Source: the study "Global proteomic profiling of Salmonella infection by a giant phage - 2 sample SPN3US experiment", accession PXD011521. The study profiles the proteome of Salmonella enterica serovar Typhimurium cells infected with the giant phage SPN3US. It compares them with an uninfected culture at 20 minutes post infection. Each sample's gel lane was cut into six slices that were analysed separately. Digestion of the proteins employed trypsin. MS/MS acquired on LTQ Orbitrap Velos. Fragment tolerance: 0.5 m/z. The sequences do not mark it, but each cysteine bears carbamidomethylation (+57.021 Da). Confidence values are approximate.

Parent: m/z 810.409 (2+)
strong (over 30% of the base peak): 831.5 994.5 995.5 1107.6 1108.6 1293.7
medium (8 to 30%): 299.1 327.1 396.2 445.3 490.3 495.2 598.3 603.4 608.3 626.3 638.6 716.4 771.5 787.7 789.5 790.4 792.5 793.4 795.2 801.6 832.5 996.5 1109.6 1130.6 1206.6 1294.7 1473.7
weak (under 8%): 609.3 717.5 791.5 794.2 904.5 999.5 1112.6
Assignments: 490.3 y4+ | 603.4 y5+ +I | 716.4 y6+ +L | 831.5 y7+ +N[Deamidated] | 994.5 y8+ +Y | 1107.6 y9+ +I | 1206.6 y10+ +V | 1293.7 y11+ +S | 327.1 b2+ +YY | 626.3 b5+ +SVI | 789.5 b6+ +Y | 904.5 b7+ +N[Deamidated] | 1130.6 b9+ +LI | 1473.7 b12+ +DEV | 638.6 y11-H2O++ | 396.2 b3-H2O+ | 495.2 b4-H2O+ | 608.3 b5-H2O+ | 771.5 b6-H2O+ | 999.5 b8-H2O+ | 1112.6 b9-H2O+ | 299.1 a2+ | 598.3 a5+ | 801.6 p-H2O++ | 832.5 y7+ isotope | 995.5 y8+ isotope | 1108.6 y9+ isotope | 1294.7 y11+ isotope
Rank 1: YYSVIYN[Deamidated]LIDEVK (99%)
Intensity explained: 84%; Cleavages seen: 9 of 12; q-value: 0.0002